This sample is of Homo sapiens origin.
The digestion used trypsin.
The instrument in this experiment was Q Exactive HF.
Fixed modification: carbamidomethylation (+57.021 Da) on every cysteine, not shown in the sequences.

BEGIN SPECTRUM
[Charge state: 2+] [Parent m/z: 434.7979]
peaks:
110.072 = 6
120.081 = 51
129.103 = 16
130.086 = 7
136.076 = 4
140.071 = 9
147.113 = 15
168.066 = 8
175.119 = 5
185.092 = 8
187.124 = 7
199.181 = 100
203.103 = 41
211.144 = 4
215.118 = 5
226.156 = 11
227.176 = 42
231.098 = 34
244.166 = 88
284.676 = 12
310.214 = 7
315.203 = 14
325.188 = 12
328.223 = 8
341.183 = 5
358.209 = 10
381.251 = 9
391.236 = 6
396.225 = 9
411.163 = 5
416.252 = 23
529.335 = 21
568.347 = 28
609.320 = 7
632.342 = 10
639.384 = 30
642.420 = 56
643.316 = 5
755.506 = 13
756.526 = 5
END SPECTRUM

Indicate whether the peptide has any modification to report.
No reportable modification.

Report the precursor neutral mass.
Evaluating 2 × (m/z − 1.00728) gives 867.581 Da.

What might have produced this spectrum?
LLLITAPK
Probability correct: 99%
Other possibilities: n/a

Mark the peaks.
y1-H2O = 129.103, y1-NH3 = 130.086, y1 = 147.113, a2 = 199.181, y2-H2O = 226.156, b2 = 227.176, y2 = 244.166, internal LIT-H2O = 310.214, y3 = 315.203, internal LIT = 328.223, y4 = 416.252, y5 = 529.335, y6 = 642.420, y7 = 755.506